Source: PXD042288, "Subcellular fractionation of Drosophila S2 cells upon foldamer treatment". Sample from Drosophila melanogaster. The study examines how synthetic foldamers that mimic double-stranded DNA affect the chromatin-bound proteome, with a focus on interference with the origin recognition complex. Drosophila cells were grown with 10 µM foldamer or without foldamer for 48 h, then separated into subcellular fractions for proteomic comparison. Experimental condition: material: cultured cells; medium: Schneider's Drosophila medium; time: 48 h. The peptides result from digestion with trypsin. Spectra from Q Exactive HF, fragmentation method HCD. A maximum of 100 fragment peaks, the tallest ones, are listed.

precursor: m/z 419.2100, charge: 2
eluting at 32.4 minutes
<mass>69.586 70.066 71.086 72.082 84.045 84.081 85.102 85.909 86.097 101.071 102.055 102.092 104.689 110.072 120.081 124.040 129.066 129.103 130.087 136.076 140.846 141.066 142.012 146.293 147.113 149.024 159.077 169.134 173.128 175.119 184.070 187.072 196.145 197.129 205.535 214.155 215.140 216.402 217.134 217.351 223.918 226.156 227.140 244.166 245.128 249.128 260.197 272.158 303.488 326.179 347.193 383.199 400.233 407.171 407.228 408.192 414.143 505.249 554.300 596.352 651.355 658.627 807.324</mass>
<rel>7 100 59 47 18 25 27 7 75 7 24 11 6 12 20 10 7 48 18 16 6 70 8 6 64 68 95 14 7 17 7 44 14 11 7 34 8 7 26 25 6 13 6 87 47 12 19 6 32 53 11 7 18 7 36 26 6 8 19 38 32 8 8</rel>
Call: GEPFYPK 0.99
PTMs: none
Calculated mass: 836.4069 Da
Share of listed intensity explained: 47%
Bonds covered: 5 of 6
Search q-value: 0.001
Stretches of unproven order: G1-E2
Labelled peaks: {"immonium P": 70.066, "a2": 159.077, "y2": 244.166, "y1": 147.113, "y5(2+)": 326.179, "y1-H2O": 129.103, "b2": 187.072, "y3": 407.228, "y5": 651.355, "int. PFY": 408.192, "immonium K-NH3": 84.081, "immonium E": 102.055, "immonium F": 120.081, "y4": 554.300, "immonium E-H2O": 84.045, "y1-NH3": 130.087, "immonium Y": 136.076, "y2-H2O": 226.156, "int. PFYP": 505.249, "y2-NH3": 227.140}